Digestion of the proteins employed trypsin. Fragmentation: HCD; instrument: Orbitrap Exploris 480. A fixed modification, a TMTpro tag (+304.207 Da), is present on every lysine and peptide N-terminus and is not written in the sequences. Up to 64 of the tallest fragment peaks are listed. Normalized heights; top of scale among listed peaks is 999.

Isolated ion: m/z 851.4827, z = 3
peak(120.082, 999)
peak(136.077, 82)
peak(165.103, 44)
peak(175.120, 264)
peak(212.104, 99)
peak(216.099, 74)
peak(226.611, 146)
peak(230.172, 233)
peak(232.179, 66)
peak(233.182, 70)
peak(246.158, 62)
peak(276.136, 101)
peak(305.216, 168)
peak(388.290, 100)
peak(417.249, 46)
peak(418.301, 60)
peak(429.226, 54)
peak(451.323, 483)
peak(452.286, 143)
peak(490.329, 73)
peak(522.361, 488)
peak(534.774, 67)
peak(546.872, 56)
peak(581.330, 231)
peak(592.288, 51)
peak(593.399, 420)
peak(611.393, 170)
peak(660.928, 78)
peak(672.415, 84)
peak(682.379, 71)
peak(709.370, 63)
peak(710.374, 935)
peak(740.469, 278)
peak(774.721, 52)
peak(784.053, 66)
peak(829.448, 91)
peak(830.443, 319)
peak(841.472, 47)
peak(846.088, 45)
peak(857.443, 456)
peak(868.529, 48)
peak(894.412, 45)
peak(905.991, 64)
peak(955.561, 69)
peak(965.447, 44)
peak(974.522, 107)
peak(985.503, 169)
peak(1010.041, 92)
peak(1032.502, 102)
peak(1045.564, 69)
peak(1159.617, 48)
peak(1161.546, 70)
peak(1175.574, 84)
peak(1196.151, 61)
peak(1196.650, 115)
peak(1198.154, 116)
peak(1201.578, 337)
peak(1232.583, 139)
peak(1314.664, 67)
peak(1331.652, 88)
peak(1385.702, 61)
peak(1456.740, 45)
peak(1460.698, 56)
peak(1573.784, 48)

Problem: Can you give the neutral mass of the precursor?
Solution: The expression (m/z − 1.00728) × 3 evaluates to 2551.426 Da.

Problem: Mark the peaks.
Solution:
175.120  y1 +R
417.249  y3 +LE
830.443  y7
1032.502  y9 +SD
1161.546  y10 +E
1232.583  y11 +A
1331.652  y12 +V
1460.698  y13 +E
1573.784  y14 +L
418.301  b1 +L
490.329  b3++ +KE
546.872  b4++ +L
611.393  b5++ +E
660.928  b6++ +V
305.216  cleaved tag

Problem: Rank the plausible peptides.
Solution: LKELEVAESDGQVELER (99%)

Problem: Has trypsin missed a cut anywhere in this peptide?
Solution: Missed sites: 1, after K2.